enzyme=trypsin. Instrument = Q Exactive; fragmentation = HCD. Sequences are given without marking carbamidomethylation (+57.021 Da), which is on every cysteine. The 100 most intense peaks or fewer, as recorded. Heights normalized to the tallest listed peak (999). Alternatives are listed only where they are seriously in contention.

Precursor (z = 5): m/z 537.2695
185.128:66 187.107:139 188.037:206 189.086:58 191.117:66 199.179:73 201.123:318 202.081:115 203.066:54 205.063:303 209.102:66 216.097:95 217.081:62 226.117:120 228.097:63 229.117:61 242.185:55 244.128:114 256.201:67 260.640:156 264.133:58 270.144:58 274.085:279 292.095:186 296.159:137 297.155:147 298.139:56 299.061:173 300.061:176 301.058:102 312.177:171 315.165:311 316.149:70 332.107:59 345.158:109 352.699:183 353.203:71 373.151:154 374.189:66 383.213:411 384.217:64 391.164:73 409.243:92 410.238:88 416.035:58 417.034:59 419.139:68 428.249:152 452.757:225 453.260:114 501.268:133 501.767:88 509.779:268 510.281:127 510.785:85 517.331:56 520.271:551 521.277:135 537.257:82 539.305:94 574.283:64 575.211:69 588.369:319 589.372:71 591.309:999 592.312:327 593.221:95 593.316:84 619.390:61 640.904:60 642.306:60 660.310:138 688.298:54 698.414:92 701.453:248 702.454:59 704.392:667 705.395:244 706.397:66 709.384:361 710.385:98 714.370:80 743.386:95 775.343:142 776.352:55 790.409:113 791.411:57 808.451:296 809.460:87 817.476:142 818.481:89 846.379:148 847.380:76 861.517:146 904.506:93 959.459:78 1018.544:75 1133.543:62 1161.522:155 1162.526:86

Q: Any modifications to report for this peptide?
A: Yes, it is modified: oxidation on M2.

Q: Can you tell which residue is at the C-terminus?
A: R, arginine.

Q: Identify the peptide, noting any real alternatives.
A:
* GM[+15.9949]SVSDLADKLSTDDLNSLIAHAHR	confident, 99%

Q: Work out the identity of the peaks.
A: 185.128 [internal-LA], 187.107 [internal-SV], 189.086 [internal-ST], 201.123 [internal-LS], 202.081 [internal-NS], 203.066 [internal-SD], 205.063 [b2], 209.102 [internal-AH], 217.081 [internal-TD], 228.097 [b3-CH4SO], 229.117 [internal-DL], 242.185 [internal-KL], 244.128 [internal-DK], 260.640 [y4++], 274.085 [b3-H2O], 292.095 [b3], 296.159 [y5++], 298.139 [internal-SDL-H2O], 312.177 [y2], 315.165 [internal-ADK], 316.149 [internal-SDL], 332.107 [internal-TDD], 352.699 [y6++], 353.203 [y6++ isotope], 373.151 [b4-H2O], 383.213 [y3], 384.217 [y3 isotope], 391.164 [b4], 409.243 [y7++], 419.139 [internal-STDD], 428.249 [internal-LADK], 452.757 [y8++], 453.260 [y8++ isotope], 501.268 [y9-NH3++], 501.767 [y9-NH3++ isotope], 509.779 [y9++], 510.281 [y9++ isotope], 510.785 [y9++ 2nd isotope], 520.271 [y4], 521.277 [y4 isotope], 574.283 [y5-NH3], 575.211 [b6-H2O], 591.309 [y5], 592.312 [y5 isotope], 593.221 [b6], 593.316 [y5 2nd isotope], 642.306 [b7-CH4SO], 688.298 [b7-H2O], 704.392 [y6], 705.395 [y6 isotope], 706.397 [y6 2nd isotope], 817.476 [y7], 818.481 [y7 isotope], 904.506 [y8], 1018.544 [y9], 1133.543 [b11]

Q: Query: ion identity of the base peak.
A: m/z: 591.309 | Ion: y5 | Description: the last 5 residues (AHAHR), charge 1+

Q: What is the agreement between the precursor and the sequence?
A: Theoretical m/z 537.2689; mass error +1.2 ppm.

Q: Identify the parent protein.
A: MICOS complex subunit MIC60 (IMMT, Q16891), residues 386 to 410.